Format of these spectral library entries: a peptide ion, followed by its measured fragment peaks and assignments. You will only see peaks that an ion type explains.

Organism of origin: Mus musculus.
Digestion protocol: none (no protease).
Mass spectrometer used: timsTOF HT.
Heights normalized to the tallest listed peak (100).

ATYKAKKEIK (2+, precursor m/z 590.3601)
> 242.189 / 18 "y2-H2O"
> 308.160 / 11 "a3"
> 371.234 / 12 "y3-H2O"
> 422.785 / 43 "y7 2+"
> 464.254 / 39 "b4"
> 504.315 / 59 "y8 2+"
> 517.341 / 17 "y4"
> 545.837 / 38 "y9-H2O 2+"
> 554.840 / 19 "y9 2+"
> 581.359 / 100 "prec-H2O 2+"
> 581.841 / 35 "prec-NH3 2+"
> 645.432 / 84 "y5"
> 663.390 / 10 "b6"
> 698.449 / 13 "y6-H2O"
> 716.470 / 76 "y6"
> 791.483 / 21 "b7"
> 903.503 / 13 "b8-NH3"
> 920.517 / 60 "b8"
> 1033.608 / 35 "b9"
How sure: almost certain, 99%